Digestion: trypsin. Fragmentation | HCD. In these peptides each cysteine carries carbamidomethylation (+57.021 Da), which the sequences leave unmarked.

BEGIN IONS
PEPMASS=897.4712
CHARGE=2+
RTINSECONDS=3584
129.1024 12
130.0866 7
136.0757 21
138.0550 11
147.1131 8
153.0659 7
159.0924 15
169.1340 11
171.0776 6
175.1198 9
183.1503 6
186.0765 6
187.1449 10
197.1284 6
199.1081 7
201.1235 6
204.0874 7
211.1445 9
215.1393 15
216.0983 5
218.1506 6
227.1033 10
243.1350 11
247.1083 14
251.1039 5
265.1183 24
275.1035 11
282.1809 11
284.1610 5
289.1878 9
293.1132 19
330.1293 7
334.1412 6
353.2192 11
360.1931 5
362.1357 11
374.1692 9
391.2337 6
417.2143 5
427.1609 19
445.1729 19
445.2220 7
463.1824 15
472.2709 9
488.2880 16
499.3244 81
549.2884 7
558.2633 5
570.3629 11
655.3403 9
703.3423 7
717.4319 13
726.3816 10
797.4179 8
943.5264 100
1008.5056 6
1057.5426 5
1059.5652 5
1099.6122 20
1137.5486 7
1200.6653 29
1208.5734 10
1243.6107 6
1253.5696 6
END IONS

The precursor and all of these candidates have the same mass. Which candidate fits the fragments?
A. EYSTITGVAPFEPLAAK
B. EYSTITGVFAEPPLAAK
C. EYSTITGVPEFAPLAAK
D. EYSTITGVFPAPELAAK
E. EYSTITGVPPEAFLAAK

Pick C, EYSTITGVPEFAPLAAK.

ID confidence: 99%
Peak annotations: 129.1024: y1-H2O, 130.0866: y1-NH3, 136.0757: Imm-Y, 147.1131: y1, 169.1340: internal VP-CO, 183.1503: internal PL-CO, 187.1449: internal TI-CO, 197.1284: internal VP, 199.1081: internal PE-CO, 201.1235: y2-NH3, 211.1445: internal PL, 215.1393: internal TI, 218.1506: y2, 227.1033: internal PE, 251.1039: internal YS, 265.1183: a2, 275.1035: b2-H2O, 282.1809: internal APL, 289.1878: y3, 293.1132: b2, 353.2192: internal APLA, 362.1357: b3-H2O, 374.1692: internal PEF, 463.1824: b4-H2O, 472.2709: y9^2, 499.3244: y5, 570.3629: y6, 717.4319: y7, 943.5264: y9, 1099.6122: y11, 1200.6653: y12